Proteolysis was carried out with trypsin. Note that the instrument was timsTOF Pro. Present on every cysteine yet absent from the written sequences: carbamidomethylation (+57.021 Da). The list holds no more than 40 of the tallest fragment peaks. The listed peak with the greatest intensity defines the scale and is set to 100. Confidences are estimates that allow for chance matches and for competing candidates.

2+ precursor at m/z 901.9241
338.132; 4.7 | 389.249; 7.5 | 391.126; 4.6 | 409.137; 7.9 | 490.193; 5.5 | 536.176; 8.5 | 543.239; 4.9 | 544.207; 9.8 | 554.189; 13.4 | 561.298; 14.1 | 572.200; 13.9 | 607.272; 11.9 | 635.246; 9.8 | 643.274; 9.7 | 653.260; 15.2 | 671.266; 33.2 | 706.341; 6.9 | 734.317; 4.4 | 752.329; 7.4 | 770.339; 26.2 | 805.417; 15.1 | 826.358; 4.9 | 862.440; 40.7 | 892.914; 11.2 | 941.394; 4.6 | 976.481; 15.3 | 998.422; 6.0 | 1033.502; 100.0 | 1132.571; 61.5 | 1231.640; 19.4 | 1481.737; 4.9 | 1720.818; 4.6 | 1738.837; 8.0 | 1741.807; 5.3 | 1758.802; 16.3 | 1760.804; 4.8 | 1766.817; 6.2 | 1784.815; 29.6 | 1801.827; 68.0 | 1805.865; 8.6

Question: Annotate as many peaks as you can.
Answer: 338.132 [int(SSY)] | 389.249 [y3] | 391.126 [b4-H2O] | 409.137 [b4] | 544.207 [a5] | 554.189 [b5-H2O] | 561.298 [y5] | 572.200 [b5] | 607.272 [b6-CH4SO] | 643.274 [a6] | 653.260 [b6-H2O] | 671.266 [b6] | 706.341 [b7-CH4SO] | 752.329 [b7-H2O] | 770.339 [b7] | 805.417 [y7] | 862.440 [y8] | 892.914 [precursor-H2O++] | 941.394 [b9] | 976.481 [y9] | 998.422 [b10] | 1033.502 [y10] | 1132.571 [y11] | 1231.640 [y12] | 1481.737 [y14]

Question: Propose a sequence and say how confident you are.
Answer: M[+15.9949]SSSYVVGNGPFGDITR (0.99)

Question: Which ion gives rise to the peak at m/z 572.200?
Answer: m/z 572.200 is b5: the first 5 residues (MSSSY), charge 1+.

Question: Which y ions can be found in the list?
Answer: y3, y5, y7, y8, y9, y10, y11, y12 and y14.

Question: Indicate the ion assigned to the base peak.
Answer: For m/z 1033.502, the assignment is y10: the last 10 residues (GNGPFGDITR), charge 1+.

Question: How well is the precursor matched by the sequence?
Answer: Error in ppm: +1.7 (calculated m/z 901.9225).